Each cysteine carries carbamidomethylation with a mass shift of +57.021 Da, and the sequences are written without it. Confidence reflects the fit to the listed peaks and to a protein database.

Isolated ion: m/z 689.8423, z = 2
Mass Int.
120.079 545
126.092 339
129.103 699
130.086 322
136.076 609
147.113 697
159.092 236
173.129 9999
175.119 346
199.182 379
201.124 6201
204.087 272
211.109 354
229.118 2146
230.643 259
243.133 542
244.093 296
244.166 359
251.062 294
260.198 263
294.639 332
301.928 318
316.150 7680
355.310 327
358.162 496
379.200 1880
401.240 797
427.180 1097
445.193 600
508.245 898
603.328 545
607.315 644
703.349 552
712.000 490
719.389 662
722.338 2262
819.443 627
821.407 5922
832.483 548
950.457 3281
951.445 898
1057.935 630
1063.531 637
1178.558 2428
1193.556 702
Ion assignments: 147.113 [y1+], 379.200 [y3+], 508.245 [y4+], 607.315 [y5+], 722.338 [y6+], 821.407 [y7+], 950.457 [y8+], 1063.531 [y9+], 1178.558 [y10+], 201.124 [b2+], 316.150 [b3+], 129.103 [y1-H2O+], 130.086 [y1-NH3+], 173.129 [a2+], 229.118 [int. LD], 243.133 [int. LE], 358.162 [int. DLE], 445.193 [int. DVET]
Potential peptides: {"SLDLEVDVETMK": "99%"}
Theoretical neutral mass: 1377.6697 Da
Backbone bonds with an ion: 9 of 11
Measured neutral mass: 1377.670 Da

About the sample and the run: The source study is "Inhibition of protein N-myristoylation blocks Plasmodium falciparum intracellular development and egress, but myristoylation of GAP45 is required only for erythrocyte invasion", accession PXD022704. Sample: Plasmodium falciparum 3D7. Sample details: strain: 3D7; material: schizont-stage parasites (saponin-lysed infected erythrocytes); treatment: vehicle (DMSO); time: 11 hours labelling, 34 to 45 hours post-invasion; medium: RPMI 1640 with Albumax II; extract: YnMyr-labelled proteins, neutravidin enriched. Peptides were generated by digestion with trypsin. These spectra were measured on Q Exactive.